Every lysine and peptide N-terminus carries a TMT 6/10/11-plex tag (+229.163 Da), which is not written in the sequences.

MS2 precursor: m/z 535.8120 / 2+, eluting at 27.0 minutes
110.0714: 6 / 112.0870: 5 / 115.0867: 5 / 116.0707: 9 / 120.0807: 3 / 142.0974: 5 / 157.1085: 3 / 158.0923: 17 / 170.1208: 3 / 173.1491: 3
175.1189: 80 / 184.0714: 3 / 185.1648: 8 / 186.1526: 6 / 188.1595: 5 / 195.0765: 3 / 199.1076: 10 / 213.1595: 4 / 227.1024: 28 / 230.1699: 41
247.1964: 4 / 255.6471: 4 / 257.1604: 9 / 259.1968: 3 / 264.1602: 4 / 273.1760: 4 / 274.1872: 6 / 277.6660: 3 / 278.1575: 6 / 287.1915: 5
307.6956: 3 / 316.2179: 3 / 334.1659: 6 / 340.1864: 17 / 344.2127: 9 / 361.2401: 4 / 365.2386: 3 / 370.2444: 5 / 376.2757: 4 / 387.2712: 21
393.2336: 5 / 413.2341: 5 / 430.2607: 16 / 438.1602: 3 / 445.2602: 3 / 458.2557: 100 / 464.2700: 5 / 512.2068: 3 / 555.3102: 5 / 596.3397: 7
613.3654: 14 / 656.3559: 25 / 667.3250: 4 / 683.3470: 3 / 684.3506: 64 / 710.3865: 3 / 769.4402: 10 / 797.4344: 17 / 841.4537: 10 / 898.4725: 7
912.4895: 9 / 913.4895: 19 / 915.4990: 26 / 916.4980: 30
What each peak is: y1+ +R (175.1189) | y2+ +V (274.1872) | y3+ +L (387.2712) | y5+ +PE (613.3654) | b1+ +G (287.1915) | b2+ +G (344.2127) | b3+ +N (458.2557) | b4+ +P (555.3102) | b5+ +E (684.3506) | b6+ +L (797.4344) | y1-H2O+ (157.1085) | y1-NH3+ (158.0923) | y2-NH3+ (257.1604) | y3-NH3+ (370.2444) | y5-NH3+ (596.3397) | y6-NH3+ (710.3865) | b5-NH3+ (667.3250) | a1+ (259.1968) | a2+ (316.2179) | a3+ (430.2607) | a5+ (656.3559) | a6+ (769.4402) | int LV-CO (185.1648) | int PE-CO (199.1076) | int LV (213.1595) | int PE (227.1024) | int PEL (340.1864) | imm(R-NH3) (112.0870) | tag ion (230.1699)
Match: GGNPELVR [99%]
PTMs: only the fixed ones
Molecular formula: C43[13C]4H80N13[15N]O14
Mass error: +1.1 ppm
Bond coverage: 7 of 7
Precursor neutral mass: 1069.609 Da
Residues the ladder does not order: none

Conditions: The sample was sourced from Lathyrus oleraceus subsp. oleraceus. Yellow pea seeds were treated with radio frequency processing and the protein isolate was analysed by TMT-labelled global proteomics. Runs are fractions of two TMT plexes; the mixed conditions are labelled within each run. Proteolysis was carried out with trypsin. Fragmentation was carried out by HCD, with Q Exactive as the instrument.